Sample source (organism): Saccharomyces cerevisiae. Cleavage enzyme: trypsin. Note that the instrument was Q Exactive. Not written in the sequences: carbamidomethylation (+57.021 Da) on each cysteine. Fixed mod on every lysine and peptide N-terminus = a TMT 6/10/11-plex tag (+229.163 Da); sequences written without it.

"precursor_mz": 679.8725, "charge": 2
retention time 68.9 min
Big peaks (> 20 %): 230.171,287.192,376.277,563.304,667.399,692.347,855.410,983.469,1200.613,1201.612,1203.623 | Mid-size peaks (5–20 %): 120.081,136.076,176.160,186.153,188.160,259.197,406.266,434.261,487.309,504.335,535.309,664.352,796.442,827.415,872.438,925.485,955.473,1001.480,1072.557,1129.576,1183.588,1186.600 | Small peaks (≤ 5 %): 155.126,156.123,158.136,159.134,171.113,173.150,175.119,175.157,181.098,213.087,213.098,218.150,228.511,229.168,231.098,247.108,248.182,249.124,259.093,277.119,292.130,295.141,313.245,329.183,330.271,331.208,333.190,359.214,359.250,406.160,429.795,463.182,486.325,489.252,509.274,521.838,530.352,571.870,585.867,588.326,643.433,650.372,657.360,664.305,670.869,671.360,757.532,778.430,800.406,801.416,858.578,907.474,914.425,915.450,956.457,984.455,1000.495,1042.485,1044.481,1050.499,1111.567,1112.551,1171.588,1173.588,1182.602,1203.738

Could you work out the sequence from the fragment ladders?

Neutral precursor mass: 1357.730 Da, from m/z 679.8725 at charge 2+.

We read the y series from the C-terminus, starting from water plus a proton (19.018):
y1 376.277: +357.259 = K(+229.16)
y2 504.335: +128.058 = Q
y3 667.399: +163.064 = Y
y4 796.442: +129.043 = E
y5 925.485: +129.043 = E
y6 1072.557: +147.072 = F
Interval from the last y ion to the full peptide (MH+): 286.18 = G with the terminal +229.16

b-ion ladder, read starting at the N-terminus, from a single proton (1.007):
b1 287.192: +286.185 = G with the terminal +229.16
b2 434.261: +147.069 = F
b3 563.304: +129.043 = E
b4 692.347: +129.043 = E
b5 855.410: +163.063 = Y
b6 983.469: +128.059 = Q
From: last b ion; to: whole peptide (MH+ - H2O); difference: 357.26 = K(+229.16)

We match the spectrum to GFEEYQK, calculated mass 1357.728 Da.

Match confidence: 99%
Ion assignments:
120.08  imm F
136.08  imm Y
230.17  cleaved tag
231.10  internal-EE-CO
249.12  internal-FE-CO
259.09  internal-EE
259.20  a_1
277.12  internal-FE
287.19  b_1
292.13  internal-YQ
359.25  y_1-NH3
376.28  y_1
406.16  internal-FEE
406.27  a_2
434.26  b_2
486.33  y_2-H2O
487.31  y_2-NH3
504.34  y_2
535.31  a_3
563.30  b_3
650.37  y_3-NH3
664.35  a_4
667.40  y_3
670.87  precursor-H2O++
671.36  precursor-NH3++
692.35  b_4
778.43  y_4-H2O
796.44  y_4
827.42  a_5
855.41  b_5
907.47  y_5-H2O
925.49  y_5
955.47  a_6
983.47  b_6
1072.56  y_6